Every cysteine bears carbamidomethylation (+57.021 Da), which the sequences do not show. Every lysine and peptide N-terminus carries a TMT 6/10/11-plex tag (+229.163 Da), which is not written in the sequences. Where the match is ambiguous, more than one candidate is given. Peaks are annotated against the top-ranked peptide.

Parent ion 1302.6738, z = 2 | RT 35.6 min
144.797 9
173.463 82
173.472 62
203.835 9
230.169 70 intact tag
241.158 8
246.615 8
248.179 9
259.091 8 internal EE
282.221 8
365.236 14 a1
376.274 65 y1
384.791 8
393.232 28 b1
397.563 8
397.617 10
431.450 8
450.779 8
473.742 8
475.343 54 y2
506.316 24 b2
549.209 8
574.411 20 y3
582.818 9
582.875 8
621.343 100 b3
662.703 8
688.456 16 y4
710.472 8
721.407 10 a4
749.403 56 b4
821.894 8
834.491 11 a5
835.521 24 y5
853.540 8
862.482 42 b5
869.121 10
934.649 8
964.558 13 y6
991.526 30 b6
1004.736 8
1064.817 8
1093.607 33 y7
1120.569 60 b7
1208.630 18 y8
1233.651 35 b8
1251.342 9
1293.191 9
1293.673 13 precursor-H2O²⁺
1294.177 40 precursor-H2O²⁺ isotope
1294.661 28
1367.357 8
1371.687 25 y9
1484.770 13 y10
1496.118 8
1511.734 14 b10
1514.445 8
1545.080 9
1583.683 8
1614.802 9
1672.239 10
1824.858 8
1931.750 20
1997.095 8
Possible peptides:
#1 YLDQIEELYDEEFNVVK - very strong
Modifications: only the fixed ones
Calculated mass: 2603.3412 Da
Error: -3.1 ppm
Share of listed intensity explained: 64%
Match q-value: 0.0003

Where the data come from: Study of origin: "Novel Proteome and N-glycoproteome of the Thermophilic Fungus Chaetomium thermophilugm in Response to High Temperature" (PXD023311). The biological material was derived from Thermochaetoides thermophila. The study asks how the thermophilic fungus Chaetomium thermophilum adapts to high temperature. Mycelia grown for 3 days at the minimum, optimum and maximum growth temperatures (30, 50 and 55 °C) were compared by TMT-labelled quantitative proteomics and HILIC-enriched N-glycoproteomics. Conditions of this sample: strain: CGMCC 3.17990; material: mycelium; medium: CCM medium; time: 3 days growth; temperature: 30, 50 and 55 °C mixed in one TMT set; fraction: 7. The protein sample was treated with trypsin for digestion. The instrument in this experiment was Q Exactive Plus; ions were fragmented by HCD.